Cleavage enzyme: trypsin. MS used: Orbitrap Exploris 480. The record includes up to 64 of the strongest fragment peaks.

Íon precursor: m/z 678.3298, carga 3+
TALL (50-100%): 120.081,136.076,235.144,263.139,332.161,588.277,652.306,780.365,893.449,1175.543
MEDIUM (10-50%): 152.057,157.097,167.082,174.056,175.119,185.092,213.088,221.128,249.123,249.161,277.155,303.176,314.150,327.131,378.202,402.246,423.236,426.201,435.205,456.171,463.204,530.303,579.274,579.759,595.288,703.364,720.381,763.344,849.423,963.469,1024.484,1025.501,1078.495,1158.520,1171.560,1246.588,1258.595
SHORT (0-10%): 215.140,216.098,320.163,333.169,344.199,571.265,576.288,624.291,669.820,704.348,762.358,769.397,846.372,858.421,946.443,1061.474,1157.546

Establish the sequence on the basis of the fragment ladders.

A neutral mass of 2031.968 Da follows from the precursor at m/z 678.3298 with charge 3+.

The y ladder begins at 19.018 (water plus a proton) and is read from the C-terminus:
y1 175.119: +156.101 = R
y2 303.176: +128.057 = Q
y3 402.246: +99.070 = V
y4 530.303: +128.057 = Q
y5 720.381: +190.078 = W(+3.99)
y6 849.423: +129.042 = E
y7 963.469: +114.046 = N
y8 1078.495: +115.026 = D
y9 1175.543: +97.048 = P
y10 1246.588: +71.045 = A
Spacing between the final y ion and MH+: 786.39 = unidentified residues

b ions in order from the N-terminus, measured from a proton (1.007):
b2 263.139: +262.132 = a gap that could be V + Y
b3 426.201: +163.062 = Y

b 426.201 plus y 1246.588 differs from the neutral mass plus two protons by 361.19 = unidentified residues

Together the steps give <gap 262.132>Y<gap 361.19>APDNEW[+3.9949]QVQR, with each open stretch written as its mass.

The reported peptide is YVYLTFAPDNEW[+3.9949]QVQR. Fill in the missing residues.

YV accounts for the 262.132 gap (calc. 262.132).
LTF accounts for the 361.19 gap (calc. 361.200).
The peptide's calculated mass is 2031.969 Da.

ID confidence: good
Fragment matches: 120.081: imm F | 136.076: imm Y | 175.119: y1 | 185.092: int PD-CO | 213.088: int PD | 215.140: int LT | 221.128: int TF-CO | 235.144: a2 | 249.123: int TF | 249.161: int YL-CO | 263.139: b2 | 277.155: int YL | 303.176: y2 | 320.163: int TFA | 327.131: int PDN | 378.202: int YLT | 402.246: y3 | 426.201: b3 | 456.171: int PDNE | 530.303: y4 | 579.274: y9-H2O^2+ | 579.759: y9-NH3^2+ | 588.277: y9^2+ | 720.381: y5 | 769.397: b6-H2O | 849.423: y6 | 946.443: y7-NH3 | 963.469: y7 | 1061.474: y8-NH3 | 1078.495: y8 | 1157.546: y9-H2O | 1158.520: y9-NH3 | 1175.543: y9 | 1246.588: y10